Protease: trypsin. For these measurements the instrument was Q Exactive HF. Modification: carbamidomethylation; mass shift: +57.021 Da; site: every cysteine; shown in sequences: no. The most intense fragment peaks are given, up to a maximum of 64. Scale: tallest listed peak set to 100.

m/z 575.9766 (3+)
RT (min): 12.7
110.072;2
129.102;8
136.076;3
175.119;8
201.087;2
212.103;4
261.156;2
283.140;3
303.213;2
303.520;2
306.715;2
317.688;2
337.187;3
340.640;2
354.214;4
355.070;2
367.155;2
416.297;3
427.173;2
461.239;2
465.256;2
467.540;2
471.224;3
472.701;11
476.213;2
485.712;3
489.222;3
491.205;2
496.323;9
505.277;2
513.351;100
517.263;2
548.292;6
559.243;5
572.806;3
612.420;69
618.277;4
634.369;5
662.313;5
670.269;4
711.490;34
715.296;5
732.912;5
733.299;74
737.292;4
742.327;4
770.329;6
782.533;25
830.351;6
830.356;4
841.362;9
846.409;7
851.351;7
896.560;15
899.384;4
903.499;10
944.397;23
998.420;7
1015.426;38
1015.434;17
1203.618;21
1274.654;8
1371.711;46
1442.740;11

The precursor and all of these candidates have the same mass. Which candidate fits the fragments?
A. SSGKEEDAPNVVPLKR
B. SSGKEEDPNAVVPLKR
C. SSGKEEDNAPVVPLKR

Answer: B, SSGKEEDPNAVVPLKR. Compare the matched b and y ions: 12 for A, 16 for B and 12 for C.

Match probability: 99%
Fragment assignments:
y1	175.119
y2	303.213
y3	416.297
y4	513.351
y5	612.420
y5++	306.715
y6	711.490
y7	782.533
y8	896.560
b6	618.277
b7	733.299
b7++	367.155
b8	830.351
b9	944.397
b9++	472.701
b10	1015.434
y4-NH3	496.323
b5-H2O	471.224
b7-H2O	715.296
b10-NH3	998.420
internal PN	212.103
internal PNA	283.140